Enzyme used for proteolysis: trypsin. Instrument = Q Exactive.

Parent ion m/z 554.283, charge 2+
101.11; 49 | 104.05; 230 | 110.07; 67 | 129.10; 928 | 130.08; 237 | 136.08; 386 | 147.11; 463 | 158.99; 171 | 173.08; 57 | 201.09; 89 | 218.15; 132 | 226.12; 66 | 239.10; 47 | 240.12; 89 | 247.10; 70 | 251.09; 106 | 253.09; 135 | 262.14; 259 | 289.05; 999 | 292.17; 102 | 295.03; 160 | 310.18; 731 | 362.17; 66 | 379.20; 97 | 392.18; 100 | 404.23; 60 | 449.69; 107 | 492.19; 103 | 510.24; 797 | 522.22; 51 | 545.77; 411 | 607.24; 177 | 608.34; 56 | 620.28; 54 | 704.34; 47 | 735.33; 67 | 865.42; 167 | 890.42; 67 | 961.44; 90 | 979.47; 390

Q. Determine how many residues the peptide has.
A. It contains 9 residues.

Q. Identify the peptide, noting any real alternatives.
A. {"KNEQGFWAK": 0.99}

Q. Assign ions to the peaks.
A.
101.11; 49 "a1" | 104.05; 230 "?" | 110.07; 67 "?" | 129.10; 928 "y1-H2O" | 130.08; 237 "?" | 136.08; 386 "?" | 147.11; 463 "y1" | 158.99; 171 "?" | 173.08; 57 "?" | 201.09; 89 "?" | 218.15; 132 "y2" | 226.12; 66 "b2-NH3" | 239.10; 47 "?" | 240.12; 89 "?" | 247.10; 70 "?" | 251.09; 106 "?" | 253.09; 135 "?" | 262.14; 259 "?" | 289.05; 999 "?" | 292.17; 102 "?" | 295.03; 160 "?" | 310.18; 731 "?" | 362.17; 66 "?" | 379.20; 97 "?" | 392.18; 100 "?" | 404.23; 60 "y3" | 449.69; 107 "?" | 492.19; 103 "?" | 510.24; 797 "?" | 522.22; 51 "?" | 545.77; 411 "precursor-NH3++" | 607.24; 177 "?" | 608.34; 56 "?" | 620.28; 54 "?" | 704.34; 47 "b6" | 735.33; 67 "?" | 865.42; 167 "y7" | 890.42; 67 "b7" | 961.44; 90 "b8" | 979.47; 390 "y8"

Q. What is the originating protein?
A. 60S ribosomal protein L6 (GSPATT00011551001, A0CYT3), residues 139 to 147; it is shared, with other genes numbering 3.